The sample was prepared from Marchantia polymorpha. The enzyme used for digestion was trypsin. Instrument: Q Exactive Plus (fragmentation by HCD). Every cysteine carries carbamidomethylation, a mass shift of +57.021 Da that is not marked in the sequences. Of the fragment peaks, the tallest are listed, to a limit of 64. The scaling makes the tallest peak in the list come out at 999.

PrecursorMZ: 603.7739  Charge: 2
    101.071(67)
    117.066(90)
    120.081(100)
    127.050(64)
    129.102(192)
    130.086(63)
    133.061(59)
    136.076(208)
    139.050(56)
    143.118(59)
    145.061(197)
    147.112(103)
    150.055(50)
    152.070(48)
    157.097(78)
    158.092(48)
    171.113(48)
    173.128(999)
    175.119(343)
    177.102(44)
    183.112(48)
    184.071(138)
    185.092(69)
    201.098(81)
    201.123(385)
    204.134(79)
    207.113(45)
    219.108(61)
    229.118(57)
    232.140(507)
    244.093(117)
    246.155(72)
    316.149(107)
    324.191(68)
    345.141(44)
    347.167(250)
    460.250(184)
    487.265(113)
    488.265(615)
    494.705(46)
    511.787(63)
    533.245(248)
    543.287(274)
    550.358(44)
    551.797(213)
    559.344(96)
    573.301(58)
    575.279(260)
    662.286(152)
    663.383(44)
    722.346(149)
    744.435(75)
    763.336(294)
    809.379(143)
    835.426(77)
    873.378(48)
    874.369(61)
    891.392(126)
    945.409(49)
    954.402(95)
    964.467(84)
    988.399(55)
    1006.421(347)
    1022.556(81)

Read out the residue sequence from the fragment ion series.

The precursor m/z of 603.7739 at charge 2+ translates to a neutral mass of 1205.533 Da.

The y ions, taken from the C-terminus, build up from water plus a proton (19.018):
y1 175.119: +156.101 = R
y2 232.140: +57.021 = G
y3 347.167: +115.027 = perhaps D
y4 533.245: +186.078 = W
y5 662.286: +129.041 = E
y6 763.336: +101.050 = T
y7 891.392: +128.056 = Q
y8 1006.421: +115.029 = D
Step from the last y ion to MH+: 200.12 = a gap (could be L/I + S, or T + V, in either order)

The b ladder begins at 1.007 (a proton) and is read from the N-terminus:
b2 201.123: +200.116 = a gap (could be L/I + S, or T + V, in either order)
b3 316.149: +115.026 = D

Combined: (200.116 Da)DQTEW(115.027 Da)GR. These steps give only the mass of each gap.

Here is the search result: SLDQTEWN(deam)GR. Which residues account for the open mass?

SL weighs 200.116, for the gap of 200.116.
N(deam) weighs 115.027, for the gap of 115.027.
Whole peptide: calculated 1205.531 Da, measured 1205.533.

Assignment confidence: 99%
Marked peaks: y1 175.119 | y2 232.140 | y3 347.167 | y4 533.245 | y5 662.286 | y6 763.336 | y7 891.392 | y8 1006.421 | b2 201.123 | b3 316.149 | y1-NH3 158.092 | y7-H2O 873.378 | y7-NH3 874.369 | y8-H2O^2+ 494.705 | b2-H2O 183.112 | a2 173.128 | internal LD 229.118 | internal DQ 244.093 | internal DQT 345.141 | Imm-Q 101.071